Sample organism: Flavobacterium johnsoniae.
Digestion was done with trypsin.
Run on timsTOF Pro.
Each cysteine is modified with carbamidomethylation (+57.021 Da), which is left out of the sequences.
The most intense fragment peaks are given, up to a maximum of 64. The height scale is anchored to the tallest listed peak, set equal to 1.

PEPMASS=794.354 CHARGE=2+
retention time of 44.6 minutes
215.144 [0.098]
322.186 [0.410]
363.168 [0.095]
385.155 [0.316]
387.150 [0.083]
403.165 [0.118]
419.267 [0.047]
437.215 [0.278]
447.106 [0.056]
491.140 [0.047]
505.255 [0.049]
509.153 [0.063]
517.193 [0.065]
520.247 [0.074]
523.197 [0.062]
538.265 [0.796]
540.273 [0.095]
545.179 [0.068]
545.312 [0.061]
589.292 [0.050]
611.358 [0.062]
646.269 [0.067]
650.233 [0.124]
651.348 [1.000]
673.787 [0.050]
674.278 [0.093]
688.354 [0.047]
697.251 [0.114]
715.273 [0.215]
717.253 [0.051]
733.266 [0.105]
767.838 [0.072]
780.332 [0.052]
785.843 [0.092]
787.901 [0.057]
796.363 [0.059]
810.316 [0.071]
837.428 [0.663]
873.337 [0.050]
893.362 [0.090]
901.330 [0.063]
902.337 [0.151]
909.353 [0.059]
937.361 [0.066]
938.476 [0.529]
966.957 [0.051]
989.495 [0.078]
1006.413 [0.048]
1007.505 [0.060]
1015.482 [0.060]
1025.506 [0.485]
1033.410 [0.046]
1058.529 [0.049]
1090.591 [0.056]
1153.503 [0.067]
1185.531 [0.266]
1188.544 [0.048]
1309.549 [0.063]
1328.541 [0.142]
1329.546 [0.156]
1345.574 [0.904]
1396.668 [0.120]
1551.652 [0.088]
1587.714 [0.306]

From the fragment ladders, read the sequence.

The neutral mass is 1586.693 Da for the 2+ precursor at m/z 794.354.

We read the y series from the C-terminus, starting from water plus a proton (19.018):
y2 322.186: +303.168 = a gap that could be F + R
y3 437.215: +115.029 = D
y4 538.265: +101.050 = T
y5 651.348: +113.083 = L/I
y6 837.428: +186.080 = W
y7 938.476: +101.048 = T
y8 1025.506: +87.030 = S
y9 1185.531: +160.025 = C(+57.02)
y10 1345.574: +160.043 = C(+57.02)
Whole peptide (MH+) minus the last y ion: 242.13 = a gap that could be E + L/I, or K + N

With a proton (1.007) as the starting point, the b ladder from the N-terminus reads:
b(n) 403.165: +402.158 = residues not identified by this step
b(n) 650.233: +247.068 = a gap that could be C(+57.02) + S
b(n) 937.361: +287.128 = a gap that could be M + R, or T + W

That gives [gap 242.13]CCSTWLTD[gap 303.168]; these steps do not settle the rest. Each L may be isoleucine.

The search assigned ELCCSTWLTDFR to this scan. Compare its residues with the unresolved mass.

EL accounts for the 242.13 gap (calc. 242.127).
FR accounts for the 303.168 gap (calc. 303.170).
Calculated mass 1586.686 Da; observed 1586.693 Da.

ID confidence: very strong, 99%
Marked peaks:
651.348: y5
1345.574: y10
538.265: y4
837.428: y6
938.476: y7
1025.506: y8
322.186: y2
385.155: b3-H2O
437.215: y3
1185.531: y9
1329.546: y10-NH3 isotope
1328.541: y10-NH3
650.233: b5
403.165: b3
733.266: b6-H2O
785.843: parent-NH3++
520.247: y4-H2O
545.179: b4-H2O
937.361: b7
509.153: int(CCST)
1007.505: y8-H2O